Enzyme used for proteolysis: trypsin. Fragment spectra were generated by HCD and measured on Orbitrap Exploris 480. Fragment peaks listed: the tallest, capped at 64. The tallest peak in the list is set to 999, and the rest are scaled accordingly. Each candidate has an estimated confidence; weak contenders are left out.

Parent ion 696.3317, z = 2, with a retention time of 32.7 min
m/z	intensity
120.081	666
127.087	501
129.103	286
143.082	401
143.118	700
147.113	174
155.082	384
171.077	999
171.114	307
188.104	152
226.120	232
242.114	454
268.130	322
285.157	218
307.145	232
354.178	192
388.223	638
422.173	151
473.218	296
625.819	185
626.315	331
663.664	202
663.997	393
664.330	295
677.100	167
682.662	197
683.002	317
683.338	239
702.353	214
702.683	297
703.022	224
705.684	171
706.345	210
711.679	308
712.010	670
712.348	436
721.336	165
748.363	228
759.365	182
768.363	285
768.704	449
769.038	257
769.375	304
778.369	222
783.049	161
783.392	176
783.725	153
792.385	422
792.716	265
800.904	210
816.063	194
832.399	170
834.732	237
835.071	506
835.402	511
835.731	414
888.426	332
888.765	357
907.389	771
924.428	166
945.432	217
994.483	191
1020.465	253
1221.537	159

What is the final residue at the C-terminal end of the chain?
That is lysine (K).

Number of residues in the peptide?
13 residues long.

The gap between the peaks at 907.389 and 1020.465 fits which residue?
That is a gap of 113.076, so it matches leucine or isoleucine (L/I) (residue mass 113.084).

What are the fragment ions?
129.103 y1-H2O; 143.118 a2; 147.113 y1; 171.114 b2; 268.130 b3-NH3; 285.157 b3; 307.145 y2; 354.178 b4-H2O; 422.173 y3; 907.389 y8; 1020.465 y9; 1221.537 y11

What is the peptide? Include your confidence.
AVNSLGEAEVDC(+57.02)K
ID confidence: secure, 99%

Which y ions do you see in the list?
y1, y2, y3, y8, y9 and y11.

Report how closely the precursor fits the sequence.
The m/z should be 696.3272 in theory, so the error is +6.5 ppm.

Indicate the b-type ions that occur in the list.
b2 and b3.